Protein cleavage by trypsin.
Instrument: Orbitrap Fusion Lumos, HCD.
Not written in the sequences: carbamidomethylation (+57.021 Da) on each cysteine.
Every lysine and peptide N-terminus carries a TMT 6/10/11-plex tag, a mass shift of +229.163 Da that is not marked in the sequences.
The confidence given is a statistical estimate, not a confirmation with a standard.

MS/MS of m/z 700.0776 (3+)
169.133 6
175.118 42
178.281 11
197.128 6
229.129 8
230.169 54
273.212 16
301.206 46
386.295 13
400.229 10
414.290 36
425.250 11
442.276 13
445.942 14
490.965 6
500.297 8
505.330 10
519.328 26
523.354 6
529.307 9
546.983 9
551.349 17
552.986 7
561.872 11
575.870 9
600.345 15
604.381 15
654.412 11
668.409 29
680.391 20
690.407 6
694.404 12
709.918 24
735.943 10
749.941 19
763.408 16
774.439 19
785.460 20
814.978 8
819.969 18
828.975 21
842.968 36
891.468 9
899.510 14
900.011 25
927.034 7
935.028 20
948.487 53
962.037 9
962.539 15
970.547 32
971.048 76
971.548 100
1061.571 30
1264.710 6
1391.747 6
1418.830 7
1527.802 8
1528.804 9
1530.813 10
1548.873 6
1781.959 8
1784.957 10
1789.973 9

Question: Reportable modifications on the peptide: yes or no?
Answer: None to report.

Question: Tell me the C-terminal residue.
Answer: Arginine [R].

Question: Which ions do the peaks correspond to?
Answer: int PV-CO at 169.133, y1 at 175.118, int PV at 197.128, y2-NH3 at 229.129, intact tag at 230.169, a1 at 273.212, b1 at 301.206, a2 at 386.295, b2 at 414.290, y4-NH3 at 425.250, y4 at 442.276, b5^2+ at 519.328, a3 at 523.354, y5 at 529.307, b3 at 551.349, b6^2+ at 575.870, y6 at 600.345, b7^2+ at 604.381, b8^2+ at 668.409, b4 at 680.391, precursor-NH3^3+ at 694.404, y11^2+ at 709.918, b9^2+ at 749.941, y7 at 763.408, y12^2+ at 774.439, b10^2+ at 785.460, b11-H2O^2+ at 819.969, b11^2+ at 828.975, y13^2+ at 842.968, y8 at 891.468, y14^2+ at 899.510, y14^2+ isotope at 900.011, b13^2+ at 927.034, y9 at 948.487, y10 at 1061.571, y11 at 1418.830

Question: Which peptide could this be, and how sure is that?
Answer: AIHEKLGQYASPVAR, 99%

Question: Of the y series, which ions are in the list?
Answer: y1, y4, y5, y6, y7, y8, y9, y10, y11, y12, y13 and y14.

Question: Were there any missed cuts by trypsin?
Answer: 1, C-terminal to K5.

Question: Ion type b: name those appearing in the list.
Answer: b1, b2, b3, b4, b5, b6, b7, b8, b9, b10, b11 and b13.

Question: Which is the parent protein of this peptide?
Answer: C4a anaphylatoxin (LOC481722, A0A8P0PB17, Canis lupus), residues 840 to 854 (other genes whose proteins hold it: 1).